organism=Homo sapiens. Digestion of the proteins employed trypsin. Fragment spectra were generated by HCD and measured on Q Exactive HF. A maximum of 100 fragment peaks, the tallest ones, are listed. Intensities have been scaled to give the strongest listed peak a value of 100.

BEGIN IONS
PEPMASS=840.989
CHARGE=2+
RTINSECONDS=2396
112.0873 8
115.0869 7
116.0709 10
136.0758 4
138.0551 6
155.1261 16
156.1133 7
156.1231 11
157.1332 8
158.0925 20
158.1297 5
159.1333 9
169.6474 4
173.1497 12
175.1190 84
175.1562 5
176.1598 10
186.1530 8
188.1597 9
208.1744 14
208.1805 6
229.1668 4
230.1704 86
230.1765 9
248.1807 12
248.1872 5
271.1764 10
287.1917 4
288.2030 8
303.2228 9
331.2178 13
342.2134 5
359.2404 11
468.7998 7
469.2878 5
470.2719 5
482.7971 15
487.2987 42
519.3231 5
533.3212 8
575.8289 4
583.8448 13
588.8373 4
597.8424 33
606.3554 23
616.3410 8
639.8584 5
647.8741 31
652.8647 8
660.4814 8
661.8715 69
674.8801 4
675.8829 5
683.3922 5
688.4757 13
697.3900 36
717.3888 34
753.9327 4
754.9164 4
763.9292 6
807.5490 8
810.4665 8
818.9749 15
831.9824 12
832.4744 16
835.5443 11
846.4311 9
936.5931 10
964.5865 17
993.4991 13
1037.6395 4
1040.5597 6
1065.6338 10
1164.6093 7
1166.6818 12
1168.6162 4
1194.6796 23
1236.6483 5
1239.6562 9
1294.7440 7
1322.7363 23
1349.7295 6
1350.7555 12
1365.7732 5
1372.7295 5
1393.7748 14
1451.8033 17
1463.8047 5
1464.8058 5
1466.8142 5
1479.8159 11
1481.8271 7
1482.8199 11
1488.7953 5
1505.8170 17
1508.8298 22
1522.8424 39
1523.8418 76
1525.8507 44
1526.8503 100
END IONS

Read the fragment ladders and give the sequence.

The 2+ precursor ion, m/z 840.989, has neutral mass 1679.963 Da.

For the y series, read from the C-terminus and start from water plus a proton (19.018):
y1 175.1190: +156.1012 = R
y2 288.2030: +113.0840 = L/I
y3 359.2404: +71.0374 = A
y4 487.2987: +128.0583 = Q
y5 616.3410: +129.0423 = E
y6 717.3888: +101.0478 = T
y7 846.4311: +129.0423 = E
y8 993.4991: +147.0680 = F
y9 1350.7555: +357.2564 = K(+229.16)
From the final y ion to the full peptide (MH+): 330.22 = T with the terminal +229.16

b ladder, starting at 1.007 for a proton, read from the N-terminus:
b1 331.2178: +330.2105 = T with the terminal +229.16
b2 688.4757: +357.2579 = K(+229.16)
b3 835.5443: +147.0686 = F
b4 964.5865: +129.0422 = E
b5 1065.6338: +101.0473 = T
b6 1194.6796: +129.0458 = E
b7 1322.7363: +128.0567 = Q
b8 1393.7748: +71.0385 = A
Remainder from the last b ion to MH+ minus water: 269.19 = maybe L/I + R; order not shown

(tmt)-TK(tmt)FETEQALR is the matched peptide, and its calculated mass is 1679.961 Da. Telling L from I takes more than these masses.

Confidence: 0.99
Peak labels:
imm. R-NH3 112.0873
y_1-NH3 158.0925
y_1 175.1190
intact tag 230.1704
y_2-NH3 271.1764
y_2 288.2030
a_1 303.2228
b_1 331.2178
y_3-NH3 342.2134
y_3 359.2404
y_4-H2O 469.2878
y_4-NH3 470.2719
y_4 487.2987
b_5 2+ 533.3212
b_6-H2O 2+ 588.8373
b_6 2+ 597.8424
y_5 616.3410
b_7-H2O 2+ 652.8647
a_2 660.4814
b_7 2+ 661.8715
y_9 2+ 675.8829
b_2 688.4757
b_8 2+ 697.3900
y_6 717.3888
b_9 2+ 753.9327
a_3 807.5490
parent-H2O 2+ 831.9824
parent-NH3 2+ 832.4744
b_3 835.5443
y_7 846.4311
a_4 936.5931
b_4 964.5865
y_8 993.4991
a_5 1037.6395
b_5 1065.6338
a_6 1166.6818
b_6 1194.6796
a_7 1294.7440
b_7 1322.7363
y_9 1350.7555
a_8 1365.7732
b_8 1393.7748